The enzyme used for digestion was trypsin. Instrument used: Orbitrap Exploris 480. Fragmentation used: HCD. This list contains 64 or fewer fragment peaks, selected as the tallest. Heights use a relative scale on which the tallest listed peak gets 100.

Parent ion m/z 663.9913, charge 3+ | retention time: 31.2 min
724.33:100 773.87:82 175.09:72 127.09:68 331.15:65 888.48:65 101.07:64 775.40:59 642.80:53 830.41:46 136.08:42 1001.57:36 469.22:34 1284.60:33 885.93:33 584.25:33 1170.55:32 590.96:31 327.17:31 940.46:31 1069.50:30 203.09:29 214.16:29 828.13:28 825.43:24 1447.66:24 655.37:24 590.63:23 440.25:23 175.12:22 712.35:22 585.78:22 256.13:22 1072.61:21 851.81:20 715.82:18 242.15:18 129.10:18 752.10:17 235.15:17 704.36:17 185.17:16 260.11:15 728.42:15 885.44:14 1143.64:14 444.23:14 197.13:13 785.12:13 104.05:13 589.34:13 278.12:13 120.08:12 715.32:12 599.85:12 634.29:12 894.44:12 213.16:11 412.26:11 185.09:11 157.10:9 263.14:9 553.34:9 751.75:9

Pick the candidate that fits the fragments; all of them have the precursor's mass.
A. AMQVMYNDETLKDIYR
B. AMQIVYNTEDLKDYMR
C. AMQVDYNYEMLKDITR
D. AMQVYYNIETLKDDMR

B, AMQIVYNTEDLKDYMR. Matched b and y ion counts: 5 for A, 19 for B, 5 for C and 5 for D.

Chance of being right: 0.99
Ion assignments: 175.12: y1, 469.22: y3, 584.25: y4, 712.35: y5, 825.43: y6, 940.46: y7, 1069.50: y8, 1170.55: y9, 585.78: y9^2, 1284.60: y10, 642.80: y10^2, 1447.66: y11, 724.33: y11^2, 773.87: y12^2, 830.41: y13^2, 894.44: y14^2, 203.09: b2, 331.15: b3, 444.23: b4, 634.29: y10-NH3^2, 715.82: y11-NH3^2, 885.44: y14-H2O^2, 885.93: y14-NH3^2, 175.09: a2, 185.17: int. IV-CO, 213.16: int. IV, 214.16: int. QI-CO, 235.15: int. VY-CO, 242.15: int. QI, 260.11: int. MQ, 263.14: int. VY, 278.12: int. YN, 101.07: immonium Q, 104.05: immonium M, 136.08: immonium Y
Looks chimeric with: SPAALLADSDLVR/2 at m/z 664.37, with 185.09: b2, 256.13: b3, 327.17: b4, 440.25: b5, 553.34: b6, 589.34: y5, 704.36: y6, 775.40: y7, 888.48: y8, 1001.57: y9, 1072.61: y10, 1143.64: y11